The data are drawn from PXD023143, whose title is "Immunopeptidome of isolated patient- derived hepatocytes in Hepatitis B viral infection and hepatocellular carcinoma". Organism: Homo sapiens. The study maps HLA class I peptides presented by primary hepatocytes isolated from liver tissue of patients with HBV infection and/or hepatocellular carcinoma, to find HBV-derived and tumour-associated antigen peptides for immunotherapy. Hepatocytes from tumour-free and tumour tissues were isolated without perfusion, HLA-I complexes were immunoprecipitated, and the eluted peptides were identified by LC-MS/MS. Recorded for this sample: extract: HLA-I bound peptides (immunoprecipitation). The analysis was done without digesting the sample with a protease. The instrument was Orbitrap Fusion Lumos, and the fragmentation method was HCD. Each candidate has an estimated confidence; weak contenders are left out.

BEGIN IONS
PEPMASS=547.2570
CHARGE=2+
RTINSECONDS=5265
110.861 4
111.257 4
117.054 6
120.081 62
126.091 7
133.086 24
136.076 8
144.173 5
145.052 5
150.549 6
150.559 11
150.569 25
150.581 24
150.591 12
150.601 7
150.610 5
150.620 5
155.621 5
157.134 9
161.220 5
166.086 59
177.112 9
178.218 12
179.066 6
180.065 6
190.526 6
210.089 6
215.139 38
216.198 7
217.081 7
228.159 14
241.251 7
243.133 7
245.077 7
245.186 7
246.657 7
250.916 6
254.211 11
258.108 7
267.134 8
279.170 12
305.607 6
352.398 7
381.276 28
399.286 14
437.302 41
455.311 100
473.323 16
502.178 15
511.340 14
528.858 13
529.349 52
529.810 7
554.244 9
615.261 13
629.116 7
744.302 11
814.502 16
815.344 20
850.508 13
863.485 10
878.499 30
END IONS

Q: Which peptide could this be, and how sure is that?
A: DEQELEALF - 0.99

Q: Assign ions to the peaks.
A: y(1) 166.09; y(2) 279.17; b(2) 245.08; b(4) 502.18; b(5) 615.26; b(6) 744.30; b(7) 815.34; a(2) 217.08; immonium F 120.08

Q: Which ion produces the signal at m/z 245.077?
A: It is b(2) at m/z 245.077: the first 2 residues (DE), charge 1+.

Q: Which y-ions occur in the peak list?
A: y1 and y2.